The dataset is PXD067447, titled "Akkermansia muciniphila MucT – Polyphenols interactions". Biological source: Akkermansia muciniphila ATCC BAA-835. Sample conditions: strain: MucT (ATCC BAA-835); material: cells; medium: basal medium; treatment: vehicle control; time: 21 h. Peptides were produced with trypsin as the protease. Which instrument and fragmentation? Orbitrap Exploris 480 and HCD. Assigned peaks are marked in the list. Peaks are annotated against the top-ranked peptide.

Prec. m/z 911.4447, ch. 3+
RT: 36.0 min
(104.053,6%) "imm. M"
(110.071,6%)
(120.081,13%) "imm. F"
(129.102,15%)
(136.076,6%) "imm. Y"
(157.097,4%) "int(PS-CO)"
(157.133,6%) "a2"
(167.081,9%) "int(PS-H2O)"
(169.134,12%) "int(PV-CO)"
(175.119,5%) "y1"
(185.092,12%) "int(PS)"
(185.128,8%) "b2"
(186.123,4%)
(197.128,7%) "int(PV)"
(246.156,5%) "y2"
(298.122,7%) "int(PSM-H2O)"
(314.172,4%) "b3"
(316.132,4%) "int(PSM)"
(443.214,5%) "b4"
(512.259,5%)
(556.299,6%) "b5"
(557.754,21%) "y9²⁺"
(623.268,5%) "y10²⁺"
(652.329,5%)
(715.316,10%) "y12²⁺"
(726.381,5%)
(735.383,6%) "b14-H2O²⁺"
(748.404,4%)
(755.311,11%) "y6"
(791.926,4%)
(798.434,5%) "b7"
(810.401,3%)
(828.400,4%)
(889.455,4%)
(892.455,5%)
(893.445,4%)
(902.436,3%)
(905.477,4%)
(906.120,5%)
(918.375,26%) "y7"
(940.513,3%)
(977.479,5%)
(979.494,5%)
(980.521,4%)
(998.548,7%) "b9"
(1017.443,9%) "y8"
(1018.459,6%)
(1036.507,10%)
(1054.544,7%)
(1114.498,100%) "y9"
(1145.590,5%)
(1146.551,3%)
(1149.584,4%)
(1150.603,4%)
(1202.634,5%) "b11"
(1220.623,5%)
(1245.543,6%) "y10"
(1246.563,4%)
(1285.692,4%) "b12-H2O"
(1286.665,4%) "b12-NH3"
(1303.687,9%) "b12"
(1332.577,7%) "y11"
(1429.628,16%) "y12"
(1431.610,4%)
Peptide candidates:
1. LAEELKNISFGTPSMPVYCNYEAR - 0.99
Chemical formula: C121H186N30O38S2
Cleavages seen: 16 of 23
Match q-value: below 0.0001
Neutral mass: 2731.312 Da
Residues the ladder does not order: L1-A2, K6-N7, I8-S9, F10-G11, C19-E22